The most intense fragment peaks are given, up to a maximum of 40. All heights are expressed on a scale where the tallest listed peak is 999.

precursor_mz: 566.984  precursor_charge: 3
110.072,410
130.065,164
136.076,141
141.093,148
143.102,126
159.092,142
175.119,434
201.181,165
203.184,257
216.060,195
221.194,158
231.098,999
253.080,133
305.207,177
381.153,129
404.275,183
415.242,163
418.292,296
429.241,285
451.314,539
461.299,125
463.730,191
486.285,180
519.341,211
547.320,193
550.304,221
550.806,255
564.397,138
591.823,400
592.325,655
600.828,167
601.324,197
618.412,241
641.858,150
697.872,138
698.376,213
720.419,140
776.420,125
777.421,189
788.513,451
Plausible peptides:
  (+304.21)-VGWEQLLTSIAR, carrying a sodium ion in place of a proton (+21.982 Da) at an undetermined site | doubtful
Precursor neutral mass: 1697.930 Da
Peaks accounted for: 159.09 (immonium W), 175.12 (y1), 404.28 (b1), 429.24 (y4-NH3), 461.30 (b2), 547.32 (y5)

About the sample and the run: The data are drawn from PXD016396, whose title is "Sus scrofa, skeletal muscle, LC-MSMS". Species of origin: Sus scrofa domesticus. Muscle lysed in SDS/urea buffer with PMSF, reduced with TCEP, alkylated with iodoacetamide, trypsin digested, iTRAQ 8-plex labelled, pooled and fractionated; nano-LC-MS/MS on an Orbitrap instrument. Sample conditions: run type: fraction series; strain: Duroc x Landrace x Large White crossbred; material: longissimus dorsi skeletal muscle; multiplexed diets: control (1.31% lysine), lysine deficiency (0.83% lysine), lysine rescue, pooled reference; fraction: 14. Digest: trypsin. Spectra were recorded on Orbitrap Fusion using HCD fragmentation.